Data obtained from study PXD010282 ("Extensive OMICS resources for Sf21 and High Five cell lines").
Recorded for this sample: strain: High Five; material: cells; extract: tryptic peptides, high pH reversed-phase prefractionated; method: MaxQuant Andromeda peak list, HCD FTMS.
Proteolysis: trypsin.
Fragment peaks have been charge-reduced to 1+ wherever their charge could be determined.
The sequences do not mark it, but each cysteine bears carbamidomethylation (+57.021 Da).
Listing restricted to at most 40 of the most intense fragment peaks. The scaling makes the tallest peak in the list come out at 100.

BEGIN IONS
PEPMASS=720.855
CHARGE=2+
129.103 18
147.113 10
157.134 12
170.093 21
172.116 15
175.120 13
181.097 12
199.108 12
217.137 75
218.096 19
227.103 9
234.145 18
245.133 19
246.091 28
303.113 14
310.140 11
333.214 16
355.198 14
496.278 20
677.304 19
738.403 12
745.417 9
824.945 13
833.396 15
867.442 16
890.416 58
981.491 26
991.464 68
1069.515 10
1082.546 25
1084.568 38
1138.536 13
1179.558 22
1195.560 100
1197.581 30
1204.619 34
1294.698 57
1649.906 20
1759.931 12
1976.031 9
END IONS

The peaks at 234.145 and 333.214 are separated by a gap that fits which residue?
Between the peaks lies a gap of 99.069, matching valine (V), for which the residue mass is 99.068.

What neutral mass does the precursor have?
Neutral mass = 2 × (m/z − 1.00728) = 1439.695 Da.

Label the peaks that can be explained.
  147.11 y1
  234.15 y2
  333.21 y3
  496.28 y4
  738.40 y6
  867.44 y7
  981.49 y8
  1082.55 y9
  245.13 b2
  129.10 y1-18
  1179.56 y10-17
  217.14 a2

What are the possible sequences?
MLNTNEELYVSK - confident

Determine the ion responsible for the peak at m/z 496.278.
Ion: y4. m/z: 496.278. Corresponds to the last 4 residues (YVSK), charge 1+.

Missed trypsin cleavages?
None.